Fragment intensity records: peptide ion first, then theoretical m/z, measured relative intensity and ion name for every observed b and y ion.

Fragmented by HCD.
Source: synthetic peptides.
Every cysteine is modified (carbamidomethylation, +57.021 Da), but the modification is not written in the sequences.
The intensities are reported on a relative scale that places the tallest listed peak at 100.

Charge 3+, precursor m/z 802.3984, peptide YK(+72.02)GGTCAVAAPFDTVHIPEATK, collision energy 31
147.113	50	y1
211.108	4	b3++
248.160	18	y2
290.142	5	b5++
319.198	14	y3
364.187	51	b2
421.208	22	b3
448.240	5	y4
545.293	100	y5
579.277	3	b5
658.377	22	y6
677.854	23	y12++
705.822	2	b13++
739.308	5	b6
748.891	27	y14++
795.436	26	y7
798.425	1	y15++
833.944	3	y16++
874.409	3	b16++
894.504	6	y8
909.413	6	b8
995.552	7	y9
1043.999	2	b19++
1110.579	8	y10
1130.041	1	b21++
1257.647	16	y11
1295.609	1	b12
1354.700	63	y12
1425.737	16	y13
1496.774	13	y14
1595.843	1	y15

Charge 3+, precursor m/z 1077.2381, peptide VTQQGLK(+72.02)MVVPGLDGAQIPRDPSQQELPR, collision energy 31
175.119	26	y1
201.123	2	b2
272.172	10	y2
329.182	10	b3
385.256	1	y3
414.235	4	b7++
514.262	8	b5
514.298	1	y4
529.289	1	b9++
535.267	1	y9++
627.346	10	b6
627.350	10	b11++
661.844	1	y11++
782.416	4	y13++
827.462	5	b7
833.945	2	b16++
846.445	21	y15++
857.448	1	y7
903.958	7	y16++
954.500	23	y8
954.517	23	b18++
958.503	9	b8
960.500	3	y17++
1003.043	2	b19++
1037.537	100	y19++
1069.527	16	y9
1087.072	37	y20++
1136.606	45	y21++
1156.639	4	b10
1202.126	67	y22++
1294.679	1	b24++
1302.184	28	y23++
1310.714	1	b12
1358.708	45	b25++
1387.237	21	y25++
1435.765	1	y12
1451.266	8	y26++
1563.824	1	y13
1565.819	1	y28++
1691.882	1	y15

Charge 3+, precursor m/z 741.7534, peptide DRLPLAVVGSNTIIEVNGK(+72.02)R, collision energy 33
175.119	55	y1
272.135	3	b2
333.700	4	b6++
375.235	10	y2
383.235	10	b7++
385.219	6	b3
432.257	78	y3
432.769	8	b8++
461.279	6	b9++
504.795	3	b10++
595.356	15	b5
608.338	7	y10++
612.341	37	b12++
645.368	4	y5
666.393	42	b6
765.462	100	b7
774.410	4	y6
864.530	51	b8
871.494	5	y16++
921.552	25	b9
1008.584	23	b10
1122.627	20	b11
1223.674	28	b12
1336.758	11	b13

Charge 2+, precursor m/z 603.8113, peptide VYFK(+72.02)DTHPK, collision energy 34
147.113	24	y1
244.166	58	y2
263.139	36	b2
381.224	9	y3
399.211	6	y6++
410.207	3	b3
472.745	29	y7++
482.272	27	y4
554.277	13	y8++
597.299	52	y5
797.415	48	y6
944.484	100	y7
963.457	6	b7
1107.547	20	y8

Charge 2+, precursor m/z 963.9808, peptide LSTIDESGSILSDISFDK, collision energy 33
147.113	19	y1
201.123	25	b2
262.140	30	y2
302.171	21	b3
409.208	26	y3
496.240	94	y4
530.282	7	b5
609.324	61	y5
724.351	37	y6
803.378	4	b8
811.383	76	y7
924.467	79	y8
1037.551	41	y9
1124.583	33	y10
1181.605	72	y11
1203.610	8	b12
1268.637	100	y12
1397.679	42	y13
1512.706	88	y14
1625.791	11	y15
1726.838	4	y16

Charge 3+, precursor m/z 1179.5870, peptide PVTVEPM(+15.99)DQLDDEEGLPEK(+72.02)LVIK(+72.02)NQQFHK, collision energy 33
147.113	14	y1
197.128	39	b2
284.172	27	y2
298.176	60	b3
397.245	21	b4
431.240	18	y3
501.262	6	y7++
526.287	58	b5
559.299	12	y4
687.357	17	y5
763.938	6	y11++
801.400	45	y6
876.986	33	y13++
1001.516	98	y7
1114.600	100	y8
1126.545	13	b10
1162.546	7	b20++
1213.669	76	y9
1241.572	8	b11
1326.753	41	y10
1356.599	14	b12
1506.237	12	y24++
1526.869	15	y11
1655.911	8	y12
1671.705	12	b15
1752.964	84	y13

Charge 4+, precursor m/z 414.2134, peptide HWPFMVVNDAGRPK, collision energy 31
147.113	60	y1
162.576	1	b2++
200.637	3	y3++
244.166	15	y2
264.666	13	y5++
284.637	1	b4++
319.182	1	y9+++
322.180	13	y6++
324.146	100	b2
350.157	4	b5++
379.201	28	y7++
421.198	12	b3
428.735	44	y8++
457.288	38	y4
478.270	73	y9++
528.325	41	y5
543.790	9	y10++
568.267	71	b4
643.352	51	y6
699.307	35	b5
757.395	64	y7
798.376	4	b6
856.464	15	y8

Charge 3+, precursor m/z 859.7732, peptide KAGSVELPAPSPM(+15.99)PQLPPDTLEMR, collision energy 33
175.119	27	y1
764.361	13	y6
858.953	46	b17++
907.479	100	b18++
1619.846	23	b16

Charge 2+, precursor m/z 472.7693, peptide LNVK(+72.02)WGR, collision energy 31
175.119	24	y1
228.134	87	b2
232.140	26	y2
309.672	3	y4++
327.203	13	b3
359.206	13	y5++
418.220	80	y3
527.319	4	b4
618.336	83	y4
713.398	1	b5
717.404	100	y5
770.420	1	b6
831.447	55	y6

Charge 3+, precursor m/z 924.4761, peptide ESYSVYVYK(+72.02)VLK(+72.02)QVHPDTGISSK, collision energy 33
147.113	36	y1
217.082	33	b2
234.145	17	y2
321.177	19	y3
592.330	49	y6
684.859	27	y12++
790.936	19	y14++
804.410	100	y8
941.469	60	y9
1168.596	28	y11
1191.557	52	b9
1290.625	72	b10
1368.712	40	y12
1481.796	37	y13

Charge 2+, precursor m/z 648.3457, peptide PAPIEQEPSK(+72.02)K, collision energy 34
147.113	24	y1
169.097	45	b2
266.150	6	b3
347.229	16	y2
379.234	4	b4
434.261	8	y3
508.277	3	b5
531.314	100	y4
564.301	78	y9++
599.819	8	y10++
660.356	17	y5
788.415	23	y6
917.457	90	y7
1030.542	34	y8
1127.594	57	y9
1198.631	11	y10

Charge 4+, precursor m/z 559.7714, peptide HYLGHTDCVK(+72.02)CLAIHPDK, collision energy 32
147.113	100	y1
236.121	2	b4++
248.629	6	y4++
262.140	12	y2
301.130	35	b2
304.651	2	b5++
340.690	3	y6++
359.193	79	y3
397.232	19	y7++
412.688	10	b7++
471.235	12	b4
496.251	16	y4
580.945	2	b14+++
608.294	9	b5
609.336	18	y5
626.840	1	y10++
680.373	52	y6
697.324	2	b17+++
793.457	27	y7
824.369	4	b7
953.487	1	y8

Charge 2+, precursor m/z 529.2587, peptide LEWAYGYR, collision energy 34
175.119	20	y1
243.134	22	b2
279.637	1	y4++
338.182	4	y2
395.204	18	y3
429.213	4	b3
500.250	2	b4
558.267	41	y4
629.304	59	y5
815.383	100	y6
944.426	21	y7

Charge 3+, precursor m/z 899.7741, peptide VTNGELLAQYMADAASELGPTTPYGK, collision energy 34
147.113	15	y1
201.123	12	b2
204.134	24	y2
315.166	3	b3
367.198	18	y3
372.188	3	b4
382.203	5	y7++
464.250	100	y4
467.256	8	y9++
501.230	6	b5
565.298	13	y5
575.293	4	y11++
610.812	3	y12++
614.314	9	b6
666.346	7	y6
727.398	16	b7
739.362	2	y15++
763.398	40	y7
798.436	10	b8
820.420	61	y8
926.494	17	b9
933.504	22	y9
1042.504	3	y20++
1062.547	7	y10
1089.557	13	b10
1149.579	27	y11
1220.598	8	b11
1220.616	8	y12
1291.635	4	b12
1291.653	4	y13
1406.662	4	b13
1406.680	4	y14
1477.699	4	b14
1477.717	4	y15